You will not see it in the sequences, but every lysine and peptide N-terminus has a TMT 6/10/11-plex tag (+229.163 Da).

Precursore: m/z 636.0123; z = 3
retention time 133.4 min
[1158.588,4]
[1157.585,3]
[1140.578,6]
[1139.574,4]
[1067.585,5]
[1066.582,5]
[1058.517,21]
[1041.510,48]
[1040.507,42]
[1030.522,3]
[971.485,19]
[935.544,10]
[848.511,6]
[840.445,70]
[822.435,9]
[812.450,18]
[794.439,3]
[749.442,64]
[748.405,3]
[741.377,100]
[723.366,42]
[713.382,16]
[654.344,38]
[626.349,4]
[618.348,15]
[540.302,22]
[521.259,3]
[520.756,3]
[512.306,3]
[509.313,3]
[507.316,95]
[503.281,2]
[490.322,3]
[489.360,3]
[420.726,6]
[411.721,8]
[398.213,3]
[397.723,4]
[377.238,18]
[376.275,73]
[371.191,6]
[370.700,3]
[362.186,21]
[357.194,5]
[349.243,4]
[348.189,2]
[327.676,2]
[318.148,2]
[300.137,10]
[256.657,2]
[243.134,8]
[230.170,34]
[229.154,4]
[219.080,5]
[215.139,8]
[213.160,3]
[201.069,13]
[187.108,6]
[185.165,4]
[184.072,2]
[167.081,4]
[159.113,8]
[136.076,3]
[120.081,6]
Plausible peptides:
- FYNSVMSVLEMK (confident, 99%)
Modifications: only the fixed ones
Molecular formula: C81[13C]8H142N16[15N]2O23S2
Calculated mass: 1905.0146 Da
Explained intensity: 90%
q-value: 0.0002
Source protein: Probable prefoldin subunit 5 (Pfdn5, Q9VCZ8)
Position in protein: 136-147
Protein's organism: Drosophila melanogaster
Stretches of unproven order: L9-E10
Interpreted peaks: 120.081 = immonium F, 136.076 = immonium Y, 159.113 = int. SV-CO, 185.165 = int. VL-CO, 187.108 = int. SV, 201.069 = int. MS-H2O, 213.160 = int. VL, 215.139 = int. LE-CO, 219.080 = int. MS, 230.170 = intact tag, 243.134 = int. LE, 300.137 = int. SVM-H2O, 318.148 = int. SVM, 349.243 = a1, 376.275 = y1, 377.238 = b1, 507.316 = y2, 512.306 = a2, 540.302 = b2, 618.348 = y3-H2O, 626.349 = a3, 654.344 = b3, 713.382 = a4, 723.366 = b4-H2O, 741.377 = b4, 749.442 = y4, 812.450 = a5, 822.435 = b5-H2O, 840.445 = b5, 848.511 = y5, 935.544 = y6, 971.485 = b6, 1030.522 = a7, 1040.507 = b7-H2O, 1041.510 = b7-H2O M+1, 1058.517 = b7, 1066.582 = y7, 1067.585 = y7 M+1, 1139.574 = b8-H2O, 1140.578 = b8-H2O M+1, 1157.585 = b8, 1158.588 = b8 M+1

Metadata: The sample under study is from Drosophila melanogaster. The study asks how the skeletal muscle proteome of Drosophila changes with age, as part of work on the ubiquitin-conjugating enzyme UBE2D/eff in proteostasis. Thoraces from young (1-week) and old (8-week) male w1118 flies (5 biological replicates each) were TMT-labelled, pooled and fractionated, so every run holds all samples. Peptides were generated by digestion with trypsin. MS instrument: Orbitrap Fusion | fragmentation: HCD.